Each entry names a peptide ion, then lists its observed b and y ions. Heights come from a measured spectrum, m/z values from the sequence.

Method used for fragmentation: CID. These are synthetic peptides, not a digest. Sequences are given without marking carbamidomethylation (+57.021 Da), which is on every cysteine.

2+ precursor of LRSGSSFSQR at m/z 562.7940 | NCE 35
175.119 12 y1
251.143 2 b5++
270.192 17 b2
303.178 3 y2
356.175 5 y6++
357.224 5 b3
390.210 8 y3
411.709 5 b8++
414.246 2 b4
428.201 3 y8++
475.738 3 b9++
501.278 10 b5
506.252 13 y9++
537.278 15 y4
588.310 10 b6
624.310 12 y5
711.342 7 y6
735.378 27 b7
768.363 23 y7
822.410 17 b8
855.396 100 y8
950.469 33 b9

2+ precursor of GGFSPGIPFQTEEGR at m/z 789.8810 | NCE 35
349.151 2 b4
482.230 1 y8++
490.226 1 y4
503.225 1 b6
591.273 3 y5
616.309 100 b7
659.325 7 y12++
719.332 2 y6
866.400 1 y7
963.453 96 y8
988.489 2 b10
1076.537 2 y9
1133.559 3 y10
1230.611 11 y11

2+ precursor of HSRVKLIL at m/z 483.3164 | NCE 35
225.098 2 b2
245.186 6 y2
304.685 1 b5++
358.270 1 y3
361.227 12 b6++
371.271 3 y6++
381.199 2 b3
414.787 1 y7++
417.769 100 b7++
608.363 8 b5
721.447 8 b6
741.535 2 y6
828.567 5 y7
834.531 5 b7

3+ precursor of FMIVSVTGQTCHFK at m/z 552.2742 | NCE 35
279.116 9 b2
392.200 2 b3
539.261 2 y9++
582.777 10 y10++
632.311 28 y11++
688.853 100 y12++
754.373 8 y13++

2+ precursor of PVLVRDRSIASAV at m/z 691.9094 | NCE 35
197.128 2 b2
276.155 1 y3
310.213 9 b3
352.208 2 y7++
409.281 5 b4
409.722 3 y8++
418.759 14 b7++
460.277 2 y5
462.275 9 b8++
487.773 7 y9++
518.817 10 b9++
537.307 8 y10++
547.309 1 y6
554.335 16 b10++
565.382 14 b5
593.849 14 y11++
597.851 28 b11++
633.370 31 b12++
680.409 74 b6
703.410 100 y7
818.437 29 y8
836.510 8 b7
923.542 1 b8
974.538 2 y9
1073.606 1 y10

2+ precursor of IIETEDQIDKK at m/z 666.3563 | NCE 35
227.175 11 b2
275.208 32 y2
356.218 11 b3
390.235 58 y3
457.266 16 b4
488.751 11 y8++
503.319 37 y4
553.272 74 y9++
586.308 5 b5
593.304 16 b10++
609.814 42 y10++
631.377 47 y5
701.335 16 b6
746.404 32 y6
829.394 5 b7
875.447 21 y7
942.478 16 b8
976.495 63 y8
1057.505 32 b9
1105.537 100 y9
1185.600 11 b10

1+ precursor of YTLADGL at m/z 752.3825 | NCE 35
265.118 4 b2
304.150 6 y3
375.187 12 y4
378.202 10 b3
449.239 37 b4
488.271 43 y5
564.266 100 b5
589.319 8 y6
621.288 25 b6

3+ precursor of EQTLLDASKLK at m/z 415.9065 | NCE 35
273.684 6 y5++
331.198 91 y6++
388.292 100 y3
444.282 36 y8++
494.806 74 y9++
550.303 2 b10++

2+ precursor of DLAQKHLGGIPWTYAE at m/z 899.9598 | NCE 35
300.155 1 b3
483.209 4 y4
658.859 3 b12++
669.288 2 y5
686.356 1 y12++
709.383 7 b13++
750.386 2 y13++
766.341 80 y6
785.904 5 y14++
790.915 15 b14++
806.452 16 b7
826.433 27 b15++
842.446 10 y15++
863.473 5 b8
879.425 3 y7
920.495 3 b9
936.446 1 y8
993.468 6 y9
1033.579 100 b10
1106.552 3 y10
1130.632 3 b11
1243.611 5 y11
1316.711 8 b12
1371.706 3 y12
1417.759 3 b13

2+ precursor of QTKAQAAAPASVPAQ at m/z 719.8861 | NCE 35
218.114 2 y2
315.166 58 y3
414.235 4 y4
469.756 1 b10++
501.267 1 y5
557.304 3 b5
562.807 2 b12++
572.304 1 y6
611.333 3 b13++
628.341 4 b6
646.852 8 b14++
655.857 2 y14++
669.357 63 y7
699.378 9 b7
740.394 17 y8
770.416 32 b8
811.431 3 y9
867.468 2 b9
882.468 3 y10
938.505 7 b10
1010.527 1 y11
1025.537 4 b11
1081.564 1 y12
1124.606 100 b12
1292.696 3 b14

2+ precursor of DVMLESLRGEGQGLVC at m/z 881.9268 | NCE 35
278.117 15 y2
346.143 2 b3
391.201 5 y3
448.222 10 y4
459.227 4 b4
472.747 2 b8++
488.237 1 y9++
501.258 1 b9++
544.779 2 y10++
565.779 5 b10++
576.281 7 y5
588.270 9 b5
594.290 2 b11++
633.302 44 y6
652.817 24 y12++
658.319 8 b12++
675.302 11 b6
686.830 38 b13++
709.359 10 y13++
743.372 81 b14++
762.345 7 y7
774.879 16 y14++
788.386 16 b7
792.906 100 b15++
819.367 49 y8
824.413 26 y15++
944.487 54 b8
975.468 22 y9
1001.508 11 b9
1088.552 6 y10
1130.551 73 b10
1175.584 16 y11
1187.573 15 b11
1304.626 6 y12
1315.631 40 b12
1372.653 9 b13
1417.710 3 y13
1485.737 52 b14
1584.805 25 b15

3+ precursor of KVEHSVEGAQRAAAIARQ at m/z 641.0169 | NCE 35
228.171 1 b2
247.640 1 b4++
357.213 8 b3
374.215 2 y3
487.299 4 y4
492.789 3 y9++
494.272 11 b4
528.307 3 y10++
556.818 61 y11++
558.336 8 y5
581.304 6 b5
611.320 4 b11++
621.339 17 y12++
629.373 43 y6
670.873 35 y13++
680.373 3 b6
682.357 2 b13++
700.410 6 y7
714.389 87 y14++
717.876 3 b14++
774.418 13 b15++
782.919 100 y15++
809.415 15 b7
847.440 100 y16++
866.437 2 b8
887.987 37 b17++
896.974 55 y17++
937.474 2 b9
1112.628 2 y11

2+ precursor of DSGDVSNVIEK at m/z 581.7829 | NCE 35
203.066 6 b2
260.088 2 b3
276.155 8 y2
375.115 20 b4
389.239 15 y3
474.183 49 b5
480.753 4 y9++
488.308 5 y4
524.269 3 y10++
561.215 8 b6
602.351 15 y5
675.258 2 b7
689.383 100 y6
774.326 11 b8
788.451 34 y7
887.411 10 b9
903.478 8 y8
960.500 27 y9
1016.453 9 b10